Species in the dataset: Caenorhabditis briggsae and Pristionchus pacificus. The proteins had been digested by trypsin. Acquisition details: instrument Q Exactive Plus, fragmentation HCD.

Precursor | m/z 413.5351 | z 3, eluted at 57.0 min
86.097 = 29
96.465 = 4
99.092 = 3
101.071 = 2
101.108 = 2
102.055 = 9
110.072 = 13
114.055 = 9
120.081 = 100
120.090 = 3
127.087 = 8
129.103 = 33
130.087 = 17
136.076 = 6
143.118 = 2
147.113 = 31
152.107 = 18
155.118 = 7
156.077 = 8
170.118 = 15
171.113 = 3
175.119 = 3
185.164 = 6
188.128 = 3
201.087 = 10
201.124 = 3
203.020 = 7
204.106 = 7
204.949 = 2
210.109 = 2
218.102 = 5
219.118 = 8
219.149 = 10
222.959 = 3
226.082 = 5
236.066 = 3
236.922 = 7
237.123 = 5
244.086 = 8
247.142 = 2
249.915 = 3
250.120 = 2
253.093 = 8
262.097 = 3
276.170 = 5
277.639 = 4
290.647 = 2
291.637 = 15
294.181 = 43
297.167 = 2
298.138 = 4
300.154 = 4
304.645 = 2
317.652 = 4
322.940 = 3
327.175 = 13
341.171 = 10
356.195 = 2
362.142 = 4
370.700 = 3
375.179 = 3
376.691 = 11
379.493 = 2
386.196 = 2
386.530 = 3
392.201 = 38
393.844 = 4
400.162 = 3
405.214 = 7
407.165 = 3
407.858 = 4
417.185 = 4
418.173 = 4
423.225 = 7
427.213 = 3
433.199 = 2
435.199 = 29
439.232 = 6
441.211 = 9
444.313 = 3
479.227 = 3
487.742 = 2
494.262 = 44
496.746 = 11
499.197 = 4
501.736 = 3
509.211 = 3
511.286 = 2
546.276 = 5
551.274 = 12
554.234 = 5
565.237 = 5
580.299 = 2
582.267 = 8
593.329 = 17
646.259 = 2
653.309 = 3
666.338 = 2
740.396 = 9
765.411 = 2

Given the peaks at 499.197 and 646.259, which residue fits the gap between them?
A difference of 147.062 is observed; it matches phenylalanine (F), residue mass 147.068.

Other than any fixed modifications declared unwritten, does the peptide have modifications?
Yes, the peptide has oxidation on M1.

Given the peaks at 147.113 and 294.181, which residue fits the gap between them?
The two peaks differ by 147.068; this matches phenylalanine (F), residue mass 147.068.

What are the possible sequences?
M(+15.99)VDHFVAEFK (firm)

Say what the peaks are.
101.108 imm. K, 102.055 imm. E, 110.072 imm. H, 120.081 imm. F, 129.103 y1-H2O, 130.087 y1-NH3, 147.113 y1, 219.118 a2, 276.170 y2-H2O, 294.181 y2, 297.167 y5^2, 298.138 b3-CH4SO, 300.154 int VAE, 362.142 b3, 370.700 y6^2, 392.201 precursor-CH4SO^3, 400.162 int DHF, 405.214 y3-H2O, 407.858 precursor-NH3^3, 423.225 y3, 435.199 b4-CH4SO, 439.232 y7^2, 487.742 y8-H2O^2, 494.262 y4, 496.746 y8^2, 499.197 b4, 546.276 y9^2, 582.267 b5-CH4SO, 593.329 y5, 646.259 b5, 740.396 y6

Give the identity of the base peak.
m/z 120.081: imm. F, the immonium ion of phenylalanine.

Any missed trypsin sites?
Missed cleavages: none.